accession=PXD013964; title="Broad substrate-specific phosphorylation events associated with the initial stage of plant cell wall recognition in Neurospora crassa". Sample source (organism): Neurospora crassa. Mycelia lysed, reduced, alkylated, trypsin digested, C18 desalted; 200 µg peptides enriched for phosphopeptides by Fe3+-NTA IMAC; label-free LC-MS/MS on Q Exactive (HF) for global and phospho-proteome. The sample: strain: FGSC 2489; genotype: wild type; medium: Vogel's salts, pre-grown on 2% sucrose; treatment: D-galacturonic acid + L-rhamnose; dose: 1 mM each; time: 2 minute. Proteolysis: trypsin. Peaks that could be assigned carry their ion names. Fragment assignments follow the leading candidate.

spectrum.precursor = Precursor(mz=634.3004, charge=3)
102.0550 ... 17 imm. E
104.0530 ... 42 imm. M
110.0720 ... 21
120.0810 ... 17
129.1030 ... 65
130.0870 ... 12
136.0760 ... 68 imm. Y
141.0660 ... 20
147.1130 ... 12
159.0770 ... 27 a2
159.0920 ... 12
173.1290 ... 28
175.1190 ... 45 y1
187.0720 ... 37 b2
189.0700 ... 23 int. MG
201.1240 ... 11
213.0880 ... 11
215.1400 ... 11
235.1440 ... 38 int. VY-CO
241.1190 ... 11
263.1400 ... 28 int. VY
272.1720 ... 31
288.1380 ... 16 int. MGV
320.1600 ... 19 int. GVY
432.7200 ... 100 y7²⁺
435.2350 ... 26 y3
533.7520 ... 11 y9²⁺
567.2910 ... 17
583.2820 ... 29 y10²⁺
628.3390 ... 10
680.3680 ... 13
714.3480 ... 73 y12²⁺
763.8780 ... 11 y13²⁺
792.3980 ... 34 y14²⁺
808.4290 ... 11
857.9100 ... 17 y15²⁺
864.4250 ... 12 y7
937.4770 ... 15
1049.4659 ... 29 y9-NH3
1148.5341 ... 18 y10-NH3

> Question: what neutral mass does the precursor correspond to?
From (m/z − 1.00728) × 3 we get 1899.879 Da.

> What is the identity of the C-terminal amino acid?
Arginine, written R.

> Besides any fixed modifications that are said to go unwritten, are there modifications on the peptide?
Negative.

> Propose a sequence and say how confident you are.
GEMGVYVVSDGSERPYR, 99%

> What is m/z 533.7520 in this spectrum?
The signal at m/z 533.7520 corresponds to y9²⁺, namely the last 9 residues (SDGSERPYR), charge 2+.